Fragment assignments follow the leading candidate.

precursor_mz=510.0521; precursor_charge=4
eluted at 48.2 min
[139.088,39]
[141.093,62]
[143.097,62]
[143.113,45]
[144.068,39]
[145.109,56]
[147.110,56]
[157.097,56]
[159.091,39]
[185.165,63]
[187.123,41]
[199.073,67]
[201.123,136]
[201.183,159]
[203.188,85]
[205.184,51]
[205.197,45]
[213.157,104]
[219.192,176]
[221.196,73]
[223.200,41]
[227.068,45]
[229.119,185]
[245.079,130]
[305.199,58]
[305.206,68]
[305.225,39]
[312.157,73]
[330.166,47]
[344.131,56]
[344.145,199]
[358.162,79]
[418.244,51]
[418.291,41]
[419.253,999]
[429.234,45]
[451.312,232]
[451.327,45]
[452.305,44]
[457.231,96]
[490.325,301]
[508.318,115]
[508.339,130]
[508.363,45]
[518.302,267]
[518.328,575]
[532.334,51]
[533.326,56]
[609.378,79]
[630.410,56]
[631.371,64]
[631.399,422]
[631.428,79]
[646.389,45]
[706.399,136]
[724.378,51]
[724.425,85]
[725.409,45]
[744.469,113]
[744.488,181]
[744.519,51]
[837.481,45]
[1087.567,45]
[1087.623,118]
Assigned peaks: 451.31 is y1; 508.34 is y2; 609.38 is y3; 305.20 is y3(2+); 724.43 is y4; 837.48 is y5; 419.25 is b1; 518.33 is b2; 631.40 is b3; 744.49 is b4; 1087.62 is b7; 706.40 is y4-H2O; 490.33 is a2; 185.17 is int(VL-CO); 201.12 is int(VE-CO); 213.16 is int(VL); 229.12 is int(VE); 330.17 is int(IDT); 344.15 is int(VED)
Possible peptides:
1) [iTRAQ8plex]-NVLIVEDIIDTGK[iTRAQ8plex] (99%)
Elemental formula: C77[13C]14H157N21[15N]2O28
Mass error: -9.1 ppm
Cleavages seen: 10 of 12
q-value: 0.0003
Measured neutral mass: 2036.179 Da

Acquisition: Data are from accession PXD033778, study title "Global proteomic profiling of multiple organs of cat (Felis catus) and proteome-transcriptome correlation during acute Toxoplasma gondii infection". The sample was taken from Felis catus. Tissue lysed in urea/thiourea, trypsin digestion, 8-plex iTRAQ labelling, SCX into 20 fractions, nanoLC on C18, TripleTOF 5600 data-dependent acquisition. Conditions of this sample: time: 7 days post-infection. enzyme=trypsin. Which instrument? TripleTOF 5600.